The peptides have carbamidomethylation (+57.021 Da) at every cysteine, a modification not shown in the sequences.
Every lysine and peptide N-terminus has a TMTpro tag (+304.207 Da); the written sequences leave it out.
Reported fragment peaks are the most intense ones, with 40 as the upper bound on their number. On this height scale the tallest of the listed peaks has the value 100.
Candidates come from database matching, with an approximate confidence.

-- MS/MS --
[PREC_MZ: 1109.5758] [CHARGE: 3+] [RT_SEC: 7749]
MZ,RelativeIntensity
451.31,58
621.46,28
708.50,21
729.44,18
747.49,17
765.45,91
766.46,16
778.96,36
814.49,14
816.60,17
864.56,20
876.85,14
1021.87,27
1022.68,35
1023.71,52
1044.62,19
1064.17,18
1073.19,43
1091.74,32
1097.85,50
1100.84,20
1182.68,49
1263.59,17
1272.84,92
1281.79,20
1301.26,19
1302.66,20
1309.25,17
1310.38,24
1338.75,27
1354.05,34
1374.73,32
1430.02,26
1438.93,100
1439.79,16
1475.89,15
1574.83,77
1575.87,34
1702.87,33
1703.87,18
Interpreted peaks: b27++ 1438.93, b23-H2O++ 1272.84, y5 765.45, b12 1574.83, y1 451.31, b18++ 1023.71, y9 1182.68, b19++ 1073.19, y8 1022.68, b25++ 1354.05, b12 iso1 1575.87, b14 1702.87, y20++ 1091.74, b10 1374.73, y3 621.46, y11 1338.75, b27-H2O++ 1430.02, b24++ 1310.38, y4 708.50, y10 1281.79, y6 864.56, b24-H2O++ 1301.26, b7 1044.62, b14 iso1 1703.87, b19-H2O++ 1064.17, y5-H2O 747.49, b13++ 816.60, y5 iso1 766.46, b11 1475.89, y16++ 876.85
Proposed sequence: VYSAN[Deamidated]GFTTQTVGASAQGVCGTVGSGIK - 85%; alternatively other - 15%
Elemental formula: C131[13C]14H234N34[15N]4O48S; Precursor mass error: -1.6 ppm; Explained intensity: 82%; Cleavages seen: 16 of 27; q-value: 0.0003; Protein match: Desmocollin-2 (DSC2, Q02487); Observed mass: 3325.706 Da

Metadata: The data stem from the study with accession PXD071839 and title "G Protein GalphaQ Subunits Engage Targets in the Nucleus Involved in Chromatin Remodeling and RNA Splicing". Sample organism: Homo sapiens. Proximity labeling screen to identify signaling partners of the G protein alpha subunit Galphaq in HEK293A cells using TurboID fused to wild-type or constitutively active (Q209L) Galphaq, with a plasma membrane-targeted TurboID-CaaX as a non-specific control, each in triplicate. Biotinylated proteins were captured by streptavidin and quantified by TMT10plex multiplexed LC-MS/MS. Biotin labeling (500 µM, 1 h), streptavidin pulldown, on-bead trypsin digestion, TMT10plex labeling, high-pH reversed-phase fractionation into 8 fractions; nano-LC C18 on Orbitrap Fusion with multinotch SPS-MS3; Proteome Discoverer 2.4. Sample details: strain: HEK293A; material: cells; extract: streptavidin pulldown of biotinylated proteins; multiplexed conditions: Galphaq(Q209L)-TurboID, Galphaq(wild type)-TurboID, TurboID-CaaX control. Peptides were produced with trypsin as the protease. Instrument = Orbitrap Fusion; fragmentation = CID. Low-resolution MS/MS; allow 0.5 m/z on fragment masses.